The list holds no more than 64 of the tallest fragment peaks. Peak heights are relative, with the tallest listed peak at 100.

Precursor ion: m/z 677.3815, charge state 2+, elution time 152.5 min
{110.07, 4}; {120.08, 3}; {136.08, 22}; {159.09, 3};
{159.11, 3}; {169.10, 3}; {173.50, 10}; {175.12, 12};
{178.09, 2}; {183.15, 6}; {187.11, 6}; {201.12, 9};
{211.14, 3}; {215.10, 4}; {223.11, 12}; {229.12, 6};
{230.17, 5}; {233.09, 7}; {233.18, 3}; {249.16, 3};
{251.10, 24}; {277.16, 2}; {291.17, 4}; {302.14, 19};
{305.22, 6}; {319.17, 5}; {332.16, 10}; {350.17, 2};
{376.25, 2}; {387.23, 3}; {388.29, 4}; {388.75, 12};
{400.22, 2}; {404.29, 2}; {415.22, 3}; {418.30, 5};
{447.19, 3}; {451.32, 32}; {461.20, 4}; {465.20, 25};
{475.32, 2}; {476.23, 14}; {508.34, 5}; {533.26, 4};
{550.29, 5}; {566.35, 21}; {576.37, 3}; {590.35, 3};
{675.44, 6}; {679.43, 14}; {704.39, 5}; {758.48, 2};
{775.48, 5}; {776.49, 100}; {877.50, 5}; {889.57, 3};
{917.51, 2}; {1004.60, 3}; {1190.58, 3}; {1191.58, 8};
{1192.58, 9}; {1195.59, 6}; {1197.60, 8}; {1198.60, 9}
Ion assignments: y1 +K(+304.21) (451.32) | y2 +D (566.35) | y3 +L (679.43) | y4 +P (776.49) | y4++ (388.75) | y5 +I (889.57) | y6 +D (1004.60) | b2 +YS (251.10) | b3 +V (350.17) | b4 +D (465.20) | y4-H2O (758.48) | b2-H2O (233.09) | b3-H2O (332.16) | b4-H2O (447.19) | a2 (223.11) | int SV-CO (159.11) | int SV-H2O (169.10) | int IP-CO (183.15) | int SV (187.11) | int DI-CO (201.12) | int IP (211.14) | int VD (215.10) | int DI (229.12) | int SVD (302.14) | int SVDI (415.22) | imm(Y) (136.08) | intact tag (305.22)
Proposed sequence: YSVDIPLDK(+304.21)
Estimated confidence: secure, 99%
Modified residues: a TMTpro tag on K9; Formula: C56[13C]7H101N11[15N]2O19; Calculated mass: 1352.7512 Da; Mass error: -2.0 ppm; Backbone bonds with an ion: 7 of 8; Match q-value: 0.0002; Protein: Large ribosomal subunit protein eL27 (Rpl27, P61358); Protein positions: 85-93; Species: Mus musculus; Neutral mass: 1352.748 Da; Residues the ladder does not order: Y1-S2

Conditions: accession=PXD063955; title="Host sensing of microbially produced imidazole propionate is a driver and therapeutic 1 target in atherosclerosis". The biological material was derived from Mus musculus. The digestion used trypsin. Instrument: Orbitrap Fusion (fragmentation by HCD).